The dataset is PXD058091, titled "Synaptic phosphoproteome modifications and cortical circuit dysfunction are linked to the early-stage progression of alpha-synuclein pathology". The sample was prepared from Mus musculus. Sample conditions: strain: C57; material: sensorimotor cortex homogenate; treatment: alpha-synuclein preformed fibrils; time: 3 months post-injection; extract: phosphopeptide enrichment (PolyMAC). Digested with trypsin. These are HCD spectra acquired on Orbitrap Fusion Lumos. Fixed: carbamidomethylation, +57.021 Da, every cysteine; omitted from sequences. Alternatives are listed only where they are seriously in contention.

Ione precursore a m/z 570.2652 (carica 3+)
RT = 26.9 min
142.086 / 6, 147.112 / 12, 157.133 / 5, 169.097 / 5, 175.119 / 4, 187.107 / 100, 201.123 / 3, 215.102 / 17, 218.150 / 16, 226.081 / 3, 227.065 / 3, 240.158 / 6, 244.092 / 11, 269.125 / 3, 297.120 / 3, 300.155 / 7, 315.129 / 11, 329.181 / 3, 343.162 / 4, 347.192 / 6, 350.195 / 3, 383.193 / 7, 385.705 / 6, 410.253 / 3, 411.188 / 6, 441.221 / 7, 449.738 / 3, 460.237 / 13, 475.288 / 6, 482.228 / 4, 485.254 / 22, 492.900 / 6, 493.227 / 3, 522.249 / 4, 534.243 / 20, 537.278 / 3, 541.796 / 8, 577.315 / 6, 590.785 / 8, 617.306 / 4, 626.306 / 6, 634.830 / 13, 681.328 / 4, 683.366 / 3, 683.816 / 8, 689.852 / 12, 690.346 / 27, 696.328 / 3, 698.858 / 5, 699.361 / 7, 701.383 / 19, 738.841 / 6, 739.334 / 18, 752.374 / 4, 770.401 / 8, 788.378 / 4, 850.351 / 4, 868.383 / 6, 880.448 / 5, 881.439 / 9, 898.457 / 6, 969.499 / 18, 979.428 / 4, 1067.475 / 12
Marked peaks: {"a2": 187.107, "y9-H3PO4(2+)": 485.254, "y9(2+)": 534.243, "y6": 701.383, "y9-H3PO4": 969.499, "y13-NH3(2+)": 739.334, "b2": 215.102, "y2": 218.150, "y12-H3PO4(2+)": 634.830, "y9": 1067.475, "y1": 147.112, "internal QD": 244.092, "internal QDA": 315.129, "y7-H3PO4": 770.401, "y10-H3PO4(2+)": 541.796, "y10(2+)": 590.785, "y12(2+)": 683.816, "y13-H3PO4(2+)+i": 699.361, "internal DAI": 300.155, "y7-H3PO4(2+)": 385.705, "y11(2+)": 626.306, "y4": 475.288, "y11-H3PO4(2+)": 577.315, "y13-H2O(2+)": 738.841, "y8-H3PO4": 898.457, "y3": 347.192, "y7": 868.383, "y13-H3PO4(2+)": 698.858, "b3": 343.162, "y14-H2O(2+)": 788.378, "y3-H2O": 329.181, "y2-NH3": 201.123, "y8-H3PO4(2+)": 449.738, "y6-H2O": 683.366, "b7-NH3": 696.328}
Putative peptide: DVQDAIAQS[Phospho]PEKEAK
Assignment confidence: 0.99
Other contenders: none
Modifications: phosphorylation on S9; Elemental formula: C68H114N19O30P; Theoretical neutral mass: 1707.7717 Da; Mass error: +1.2 ppm; Bonds covered: 11 of 14; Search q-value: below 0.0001; From protein: SAFB-like transcription modulator (Sltm, Q8CH25); Protein positions: 281-295; Measured neutral mass: 1707.774 Da; Residues the ladder does not order: D1-V2, A7-Q8, P10-E11